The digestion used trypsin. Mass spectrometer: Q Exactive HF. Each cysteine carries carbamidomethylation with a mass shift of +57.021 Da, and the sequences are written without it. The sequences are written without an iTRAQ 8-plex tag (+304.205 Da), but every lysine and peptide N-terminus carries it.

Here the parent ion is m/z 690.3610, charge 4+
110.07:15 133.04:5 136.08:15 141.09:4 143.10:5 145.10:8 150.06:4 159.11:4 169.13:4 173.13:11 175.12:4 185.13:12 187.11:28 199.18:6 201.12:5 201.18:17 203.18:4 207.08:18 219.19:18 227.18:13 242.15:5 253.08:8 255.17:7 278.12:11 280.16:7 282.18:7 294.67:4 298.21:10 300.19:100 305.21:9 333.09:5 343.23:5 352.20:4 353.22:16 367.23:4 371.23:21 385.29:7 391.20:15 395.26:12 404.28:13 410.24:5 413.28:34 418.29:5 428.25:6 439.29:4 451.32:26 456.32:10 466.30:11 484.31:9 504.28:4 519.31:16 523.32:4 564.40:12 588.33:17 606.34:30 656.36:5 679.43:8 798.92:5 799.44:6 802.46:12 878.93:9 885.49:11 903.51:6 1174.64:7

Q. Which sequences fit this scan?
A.
- VDSPVTVCGDIHGQFYDLK, probability 99%

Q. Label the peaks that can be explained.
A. 451.32 y1; 564.40 y2; 679.43 y3; 1174.64 y7; 656.36 y8^2; 798.92 y11^2; 878.93 y12^2; 404.28 b1; 519.31 b2; 606.34 b3; 802.46 b5; 903.51 b6; 588.33 b3-H2O; 885.49 b6-H2O; 282.18 internal VTV-H2O; 300.19 internal VTV; 333.09 internal CGD; 110.07 Imm-H; 133.04 Imm-C(cam); 136.08 Imm-Y; 305.21 tag ion